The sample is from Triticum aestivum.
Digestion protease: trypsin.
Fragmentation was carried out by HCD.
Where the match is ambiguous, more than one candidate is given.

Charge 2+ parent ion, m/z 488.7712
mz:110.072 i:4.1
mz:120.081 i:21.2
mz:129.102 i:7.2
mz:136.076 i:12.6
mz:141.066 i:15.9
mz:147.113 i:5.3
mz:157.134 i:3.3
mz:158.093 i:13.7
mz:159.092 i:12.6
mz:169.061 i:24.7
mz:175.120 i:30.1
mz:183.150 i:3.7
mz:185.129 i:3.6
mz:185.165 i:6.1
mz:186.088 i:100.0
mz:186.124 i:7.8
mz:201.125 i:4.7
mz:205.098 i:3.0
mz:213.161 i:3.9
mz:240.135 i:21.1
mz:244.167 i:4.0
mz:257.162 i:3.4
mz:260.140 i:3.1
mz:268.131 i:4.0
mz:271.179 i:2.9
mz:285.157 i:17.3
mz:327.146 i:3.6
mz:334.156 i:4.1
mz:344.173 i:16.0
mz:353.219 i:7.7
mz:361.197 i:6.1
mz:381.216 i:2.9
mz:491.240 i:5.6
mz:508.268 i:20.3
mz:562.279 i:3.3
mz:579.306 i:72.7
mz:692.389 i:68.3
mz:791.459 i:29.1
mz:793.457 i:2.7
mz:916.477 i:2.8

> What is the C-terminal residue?
Arginine, R.

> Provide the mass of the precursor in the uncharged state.
M = (m/z − 1.00728) × 2 = 975.528 Da.

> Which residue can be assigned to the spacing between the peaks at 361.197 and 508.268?
Difference 147.071, in line with phenylalanine (F) (residue mass 147.068).

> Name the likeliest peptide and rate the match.
ANVLAFWR (confidence 0.99)

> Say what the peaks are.
120.081 is F immonium | 157.134 is internal LA-CO | 158.093 is a2+ | 159.092 is W immonium | 169.061 is b2-NH3+ | 175.120 is y1+ | 185.129 is internal LA | 185.165 is internal VL-CO | 186.088 is b2+ | 213.161 is internal VL | 257.162 is a3+ | 268.131 is b3-NH3+ | 285.157 is b3+ | 334.156 is internal FW | 344.173 is y2-NH3+ | 361.197 is y2+ | 381.216 is b4-NH3+ | 491.240 is y3-NH3+ | 508.268 is y3+ | 562.279 is y4-NH3+ | 579.306 is y4+ | 692.389 is y5+ | 791.459 is y6+

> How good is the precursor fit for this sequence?
m/z (calc) = 488.7718; error = -1.2 ppm.

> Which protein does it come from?
glycine--tRNA ligase (CFC21_029976, A0A9R1ETY1), residues 86 to 93; it is shared, with other genes numbering 3.

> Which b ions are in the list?
b2 and b3.